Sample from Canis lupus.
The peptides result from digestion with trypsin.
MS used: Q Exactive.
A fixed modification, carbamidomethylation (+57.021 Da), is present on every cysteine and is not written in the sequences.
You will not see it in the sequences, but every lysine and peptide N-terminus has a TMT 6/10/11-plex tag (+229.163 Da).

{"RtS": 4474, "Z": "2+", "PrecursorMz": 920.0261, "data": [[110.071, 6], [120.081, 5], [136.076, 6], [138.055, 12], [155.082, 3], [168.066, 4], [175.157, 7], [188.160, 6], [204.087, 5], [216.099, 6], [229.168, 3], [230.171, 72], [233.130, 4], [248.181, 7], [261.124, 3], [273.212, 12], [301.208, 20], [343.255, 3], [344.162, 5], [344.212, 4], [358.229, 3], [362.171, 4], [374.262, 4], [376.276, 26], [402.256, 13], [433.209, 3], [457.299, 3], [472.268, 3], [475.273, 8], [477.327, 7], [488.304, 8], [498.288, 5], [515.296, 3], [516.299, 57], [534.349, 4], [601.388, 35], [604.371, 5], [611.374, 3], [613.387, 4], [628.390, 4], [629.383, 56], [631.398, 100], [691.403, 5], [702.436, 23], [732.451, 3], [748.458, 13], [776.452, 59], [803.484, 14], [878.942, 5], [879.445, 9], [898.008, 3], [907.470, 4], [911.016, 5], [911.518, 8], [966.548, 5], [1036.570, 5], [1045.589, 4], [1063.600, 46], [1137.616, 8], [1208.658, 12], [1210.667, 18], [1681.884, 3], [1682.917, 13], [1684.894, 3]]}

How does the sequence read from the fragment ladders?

In neutral form, the 2+ precursor at m/z 920.0261 has a mass of 1838.038 Da.

y series, C-terminal end first, starting from the mass of water plus a proton (19.018):
y1 376.276: +357.258 = K(+229.16)
y2 477.327: +101.051 = T
y3 534.349: +57.022 = G
y4 631.398: +97.049 = P
y5 702.436: +71.038 = A
y6 803.484: +101.048 = T
y7 966.548: +163.064 = Y
y8 1063.600: +97.052 = P
y9 1210.667: +147.067 = F
From the last y ion to the intact peptide (MH+): 628.38 = an unresolved gap

The b series is read from the N-terminus and starts from a proton (1.007):
b1 301.208: +300.201 = A with the terminal +229.16
b2 402.256: +101.048 = T
b3 516.299: +114.043 = N
b4 629.383: +113.084 = L/I
b5 776.452: +147.069 = F
b7 1036.570: +260.118 = a gap that could be L/I + M(+15.99), or P + Y
b8 1137.616: +101.046 = T
b9 1208.658: +71.042 = A

Matched peptide: ATNIFPYTAPGTK. Calculated mass: 1838.034 Da. Telling L from I takes more than these masses.

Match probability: 99%
Labelled peaks: {"y1": 376.276, "y2": 477.327, "y3": 534.349, "y4": 631.398, "y5": 702.436, "y6": 803.484, "y7": 966.548, "y8": 1063.600, "y9": 1210.667, "b1": 301.208, "b2": 402.256, "b3": 516.299, "b4": 629.383, "b5": 776.452, "b7": 1036.570, "b8": 1137.616, "b9": 1208.658, "y4-H2O": 613.387, "y8-H2O": 1045.589, "b3-H2O": 498.288, "b4-H2O": 611.374, "a1": 273.212, "a2": 374.262, "a3": 488.304, "a4": 601.388, "a5": 748.458, "p-H2O²⁺": 911.016, "p-NH3²⁺": 911.518, "internal PG": 155.082, "internal TN": 216.099, "internal PY-CO": 233.130, "internal PY": 261.124, "internal PYT-H2O": 344.162, "internal PYT": 362.171, "internal PYTA": 433.209, "imm(F)": 120.081, "imm(Y)": 136.076, "whole tag": 230.171}